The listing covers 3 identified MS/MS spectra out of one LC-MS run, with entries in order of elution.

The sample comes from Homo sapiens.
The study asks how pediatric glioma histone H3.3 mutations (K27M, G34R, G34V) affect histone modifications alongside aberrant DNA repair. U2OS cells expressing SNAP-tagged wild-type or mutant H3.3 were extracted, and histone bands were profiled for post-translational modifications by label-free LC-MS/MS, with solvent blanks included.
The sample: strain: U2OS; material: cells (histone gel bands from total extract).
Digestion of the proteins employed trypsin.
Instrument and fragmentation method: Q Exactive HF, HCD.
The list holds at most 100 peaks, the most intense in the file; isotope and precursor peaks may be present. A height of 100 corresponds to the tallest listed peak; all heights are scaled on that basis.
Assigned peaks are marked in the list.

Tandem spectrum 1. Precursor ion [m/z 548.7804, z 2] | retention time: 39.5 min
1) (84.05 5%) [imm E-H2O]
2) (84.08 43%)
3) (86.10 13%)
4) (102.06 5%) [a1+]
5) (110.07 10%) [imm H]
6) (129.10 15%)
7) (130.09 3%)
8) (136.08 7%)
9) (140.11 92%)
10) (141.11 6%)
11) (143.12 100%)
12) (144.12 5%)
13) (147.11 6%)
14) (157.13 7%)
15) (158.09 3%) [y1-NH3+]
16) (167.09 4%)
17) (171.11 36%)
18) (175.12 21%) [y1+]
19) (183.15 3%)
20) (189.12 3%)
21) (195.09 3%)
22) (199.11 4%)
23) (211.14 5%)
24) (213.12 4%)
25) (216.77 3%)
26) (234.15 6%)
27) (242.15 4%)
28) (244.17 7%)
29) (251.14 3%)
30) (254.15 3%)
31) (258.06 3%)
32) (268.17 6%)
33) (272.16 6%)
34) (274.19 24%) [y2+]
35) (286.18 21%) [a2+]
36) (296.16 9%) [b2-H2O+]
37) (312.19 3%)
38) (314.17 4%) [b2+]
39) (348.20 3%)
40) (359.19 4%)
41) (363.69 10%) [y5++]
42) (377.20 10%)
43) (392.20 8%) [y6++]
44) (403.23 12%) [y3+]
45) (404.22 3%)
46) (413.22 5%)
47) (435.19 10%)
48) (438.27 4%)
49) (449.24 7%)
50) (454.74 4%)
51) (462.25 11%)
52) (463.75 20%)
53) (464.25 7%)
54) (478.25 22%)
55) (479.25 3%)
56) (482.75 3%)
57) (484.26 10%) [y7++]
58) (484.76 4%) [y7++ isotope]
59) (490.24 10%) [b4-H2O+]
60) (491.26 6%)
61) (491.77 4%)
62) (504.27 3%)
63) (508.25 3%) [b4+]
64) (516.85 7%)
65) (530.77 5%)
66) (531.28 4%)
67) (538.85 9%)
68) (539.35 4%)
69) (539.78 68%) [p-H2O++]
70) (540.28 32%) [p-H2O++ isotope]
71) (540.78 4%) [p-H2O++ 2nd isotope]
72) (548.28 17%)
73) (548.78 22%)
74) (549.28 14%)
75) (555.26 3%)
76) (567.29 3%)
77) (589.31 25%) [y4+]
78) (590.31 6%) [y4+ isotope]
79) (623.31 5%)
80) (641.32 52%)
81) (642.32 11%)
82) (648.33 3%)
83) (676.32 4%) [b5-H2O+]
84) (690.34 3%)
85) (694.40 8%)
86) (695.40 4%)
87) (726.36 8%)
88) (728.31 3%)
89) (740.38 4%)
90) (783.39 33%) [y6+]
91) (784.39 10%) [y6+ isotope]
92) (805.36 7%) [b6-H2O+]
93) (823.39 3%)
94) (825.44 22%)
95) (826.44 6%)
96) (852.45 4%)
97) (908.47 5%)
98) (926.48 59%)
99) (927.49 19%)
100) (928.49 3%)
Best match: EK(prop)GHWEVR - 90%
Matched intensity: 29% | Measured neutral mass: 1095.546 Da

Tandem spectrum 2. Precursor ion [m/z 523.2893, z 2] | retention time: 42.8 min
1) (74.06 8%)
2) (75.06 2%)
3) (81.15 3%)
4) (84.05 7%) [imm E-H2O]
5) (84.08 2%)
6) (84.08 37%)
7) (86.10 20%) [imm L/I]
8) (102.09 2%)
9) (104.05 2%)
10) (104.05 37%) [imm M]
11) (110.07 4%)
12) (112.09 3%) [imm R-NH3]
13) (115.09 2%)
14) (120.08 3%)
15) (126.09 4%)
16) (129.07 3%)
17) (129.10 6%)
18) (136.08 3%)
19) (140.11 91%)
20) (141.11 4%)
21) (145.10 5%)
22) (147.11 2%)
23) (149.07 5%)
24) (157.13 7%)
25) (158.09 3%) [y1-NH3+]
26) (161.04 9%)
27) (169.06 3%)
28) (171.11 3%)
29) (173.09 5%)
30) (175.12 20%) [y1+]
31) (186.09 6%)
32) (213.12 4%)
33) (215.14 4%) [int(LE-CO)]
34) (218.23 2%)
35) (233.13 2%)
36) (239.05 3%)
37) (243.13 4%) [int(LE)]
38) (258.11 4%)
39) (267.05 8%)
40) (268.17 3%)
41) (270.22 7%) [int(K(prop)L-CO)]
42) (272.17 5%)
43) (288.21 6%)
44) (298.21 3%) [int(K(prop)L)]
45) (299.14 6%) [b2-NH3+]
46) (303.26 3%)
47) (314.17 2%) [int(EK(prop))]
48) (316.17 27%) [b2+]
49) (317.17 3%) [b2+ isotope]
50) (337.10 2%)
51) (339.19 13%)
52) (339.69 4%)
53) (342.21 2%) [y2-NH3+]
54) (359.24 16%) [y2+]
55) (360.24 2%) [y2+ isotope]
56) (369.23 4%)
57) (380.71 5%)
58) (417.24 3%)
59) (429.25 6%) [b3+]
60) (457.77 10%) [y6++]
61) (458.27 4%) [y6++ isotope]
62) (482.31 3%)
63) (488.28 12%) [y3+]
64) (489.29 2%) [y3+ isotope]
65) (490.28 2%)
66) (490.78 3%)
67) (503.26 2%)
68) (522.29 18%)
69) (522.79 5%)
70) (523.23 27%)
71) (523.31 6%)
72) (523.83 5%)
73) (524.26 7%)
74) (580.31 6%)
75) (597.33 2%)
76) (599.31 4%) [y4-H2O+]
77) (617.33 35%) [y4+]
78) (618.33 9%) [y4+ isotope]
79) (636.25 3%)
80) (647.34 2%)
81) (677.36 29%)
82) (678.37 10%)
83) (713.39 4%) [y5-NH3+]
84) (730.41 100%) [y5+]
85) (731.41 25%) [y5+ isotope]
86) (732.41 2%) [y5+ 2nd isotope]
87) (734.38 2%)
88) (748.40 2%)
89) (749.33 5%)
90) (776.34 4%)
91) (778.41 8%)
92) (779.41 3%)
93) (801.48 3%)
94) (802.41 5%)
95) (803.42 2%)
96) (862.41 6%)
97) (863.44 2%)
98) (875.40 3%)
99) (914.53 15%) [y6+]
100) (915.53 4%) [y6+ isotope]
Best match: MK(prop)LEEK(prop)R - 90%
Matched intensity: 46% | Measured neutral mass: 1044.564 Da

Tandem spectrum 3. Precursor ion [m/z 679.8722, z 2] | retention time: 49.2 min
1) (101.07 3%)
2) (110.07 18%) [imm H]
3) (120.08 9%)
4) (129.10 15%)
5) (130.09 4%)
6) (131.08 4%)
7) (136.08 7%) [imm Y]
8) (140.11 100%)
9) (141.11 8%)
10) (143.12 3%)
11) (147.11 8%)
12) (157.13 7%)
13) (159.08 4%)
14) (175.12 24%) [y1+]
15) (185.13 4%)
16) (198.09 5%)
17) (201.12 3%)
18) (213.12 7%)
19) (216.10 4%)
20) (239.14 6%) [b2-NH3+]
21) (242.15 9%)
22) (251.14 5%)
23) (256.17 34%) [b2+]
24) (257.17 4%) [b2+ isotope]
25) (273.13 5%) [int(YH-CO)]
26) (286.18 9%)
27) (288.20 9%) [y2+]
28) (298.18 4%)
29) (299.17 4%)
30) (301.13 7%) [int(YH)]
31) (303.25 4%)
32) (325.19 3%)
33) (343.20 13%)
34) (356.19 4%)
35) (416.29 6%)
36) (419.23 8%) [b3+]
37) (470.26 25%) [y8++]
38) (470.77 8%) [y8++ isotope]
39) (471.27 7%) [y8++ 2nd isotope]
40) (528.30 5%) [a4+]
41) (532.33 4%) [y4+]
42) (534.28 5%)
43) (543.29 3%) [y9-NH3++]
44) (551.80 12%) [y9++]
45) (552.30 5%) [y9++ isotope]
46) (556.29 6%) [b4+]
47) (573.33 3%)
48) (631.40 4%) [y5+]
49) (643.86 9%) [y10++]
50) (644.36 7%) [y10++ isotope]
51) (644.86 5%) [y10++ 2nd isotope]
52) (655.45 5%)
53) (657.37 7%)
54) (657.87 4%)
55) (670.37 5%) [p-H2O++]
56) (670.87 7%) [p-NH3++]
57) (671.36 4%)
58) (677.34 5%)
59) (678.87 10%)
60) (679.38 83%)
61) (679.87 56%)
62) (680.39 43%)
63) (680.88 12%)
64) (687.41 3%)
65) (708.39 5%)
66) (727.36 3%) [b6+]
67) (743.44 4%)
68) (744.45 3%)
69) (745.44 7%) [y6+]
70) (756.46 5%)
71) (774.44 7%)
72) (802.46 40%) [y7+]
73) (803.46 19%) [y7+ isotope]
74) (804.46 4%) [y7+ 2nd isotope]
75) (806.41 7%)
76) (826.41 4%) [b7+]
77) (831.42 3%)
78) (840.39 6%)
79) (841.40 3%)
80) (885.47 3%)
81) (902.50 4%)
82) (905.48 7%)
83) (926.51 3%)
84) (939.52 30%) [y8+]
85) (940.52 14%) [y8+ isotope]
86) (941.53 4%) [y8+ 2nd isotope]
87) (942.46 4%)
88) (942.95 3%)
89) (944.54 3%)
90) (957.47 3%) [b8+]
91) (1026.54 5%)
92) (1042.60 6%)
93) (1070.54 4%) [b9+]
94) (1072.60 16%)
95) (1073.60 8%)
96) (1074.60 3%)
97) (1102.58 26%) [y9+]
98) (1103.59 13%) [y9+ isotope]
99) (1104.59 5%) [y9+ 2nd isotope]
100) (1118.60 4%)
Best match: AK(prop)YHGNVMLLR as its M+1 isotope - 90%
Matched intensity: 40% | Measured neutral mass: 1357.730 Da (M+1 peak)